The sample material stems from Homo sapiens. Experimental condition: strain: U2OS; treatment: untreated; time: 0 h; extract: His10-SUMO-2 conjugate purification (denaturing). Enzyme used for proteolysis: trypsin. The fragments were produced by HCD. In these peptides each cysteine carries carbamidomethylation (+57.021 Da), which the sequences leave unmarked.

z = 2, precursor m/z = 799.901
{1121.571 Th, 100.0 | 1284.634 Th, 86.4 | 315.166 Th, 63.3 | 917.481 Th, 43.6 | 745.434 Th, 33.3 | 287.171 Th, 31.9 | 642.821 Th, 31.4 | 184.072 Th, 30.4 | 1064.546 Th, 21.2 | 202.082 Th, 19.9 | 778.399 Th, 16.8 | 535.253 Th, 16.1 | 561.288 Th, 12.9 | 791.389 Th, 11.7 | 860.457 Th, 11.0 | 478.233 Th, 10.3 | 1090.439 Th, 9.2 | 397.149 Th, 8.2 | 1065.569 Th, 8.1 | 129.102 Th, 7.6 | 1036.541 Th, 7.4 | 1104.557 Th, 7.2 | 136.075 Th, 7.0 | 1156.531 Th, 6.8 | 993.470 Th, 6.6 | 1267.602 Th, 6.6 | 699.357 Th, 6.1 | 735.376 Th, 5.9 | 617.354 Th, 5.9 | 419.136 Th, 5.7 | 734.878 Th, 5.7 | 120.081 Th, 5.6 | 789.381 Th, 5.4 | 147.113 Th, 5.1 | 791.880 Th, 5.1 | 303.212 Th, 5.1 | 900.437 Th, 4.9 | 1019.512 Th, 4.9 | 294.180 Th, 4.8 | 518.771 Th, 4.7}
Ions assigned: 120.081: immonium F; 129.102: y1-H2O; 136.075: immonium Y; 147.113: y1; 184.072: b2-H2O; 202.082: b2; 287.171: a3; 303.212: y2; 315.166: b3; 478.233: b4; 535.253: b5; 561.288: y10^2; 642.821: y11^2; 699.357: y12^2; 734.878: y13^2; 735.376: y13^2 isotope; 745.434: y6; 791.389: parent-NH3^2; 860.457: y7; 917.481: y8; 1064.546: y9; 1104.557: y10-NH3; 1121.571: y10; 1267.602: y11-NH3; 1284.634: y11
Top candidate: [Carbamyl]-SAIYGFGDQSNLRK, 99%
Modifications: carbamylation on the N-terminus; Molecular formula: C69H107N21O23; Share of listed intensity explained: 85%; Bond coverage: 10 of 13; Order not shown by the fragments: Q9-L12